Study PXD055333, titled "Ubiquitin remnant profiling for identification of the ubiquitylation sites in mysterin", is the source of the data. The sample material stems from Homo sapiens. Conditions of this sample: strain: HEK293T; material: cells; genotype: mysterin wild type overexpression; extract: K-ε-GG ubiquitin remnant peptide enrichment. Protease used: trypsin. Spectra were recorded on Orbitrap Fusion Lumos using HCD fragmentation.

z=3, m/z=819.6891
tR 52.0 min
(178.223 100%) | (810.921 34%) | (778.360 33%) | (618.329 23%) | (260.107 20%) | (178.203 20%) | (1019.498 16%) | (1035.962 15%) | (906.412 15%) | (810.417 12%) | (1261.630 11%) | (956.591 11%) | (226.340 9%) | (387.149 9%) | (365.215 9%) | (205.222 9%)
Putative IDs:
- VC(cam)ETDGC(cam)SSEAK(gg)LQC(cam)PTC(cam)IK (0.90)
Calculated mass: 2456.0440 Da; Intensity explained: 34%; Cleavages seen: 6 of 19; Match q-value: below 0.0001; Stretches of unproven order: V1-C2, E3-A11, P16-K20
Fragment matches:
(178.223 100%) (n/a) | (810.921 34%) (n/a) | (778.360 33%) (y6) | (618.329 23%) (y5) | (260.107 20%) (b2) | (178.203 20%) (n/a) | (1019.498 16%) (y8) | (1035.962 15%) (n/a) | (906.412 15%) (y7) | (810.417 12%) (n/a) | (1261.630 11%) (y9) | (956.591 11%) (n/a) | (226.340 9%) (n/a) | (387.149 9%) (n/a) | (365.215 9%) (n/a) | (205.222 9%) (n/a)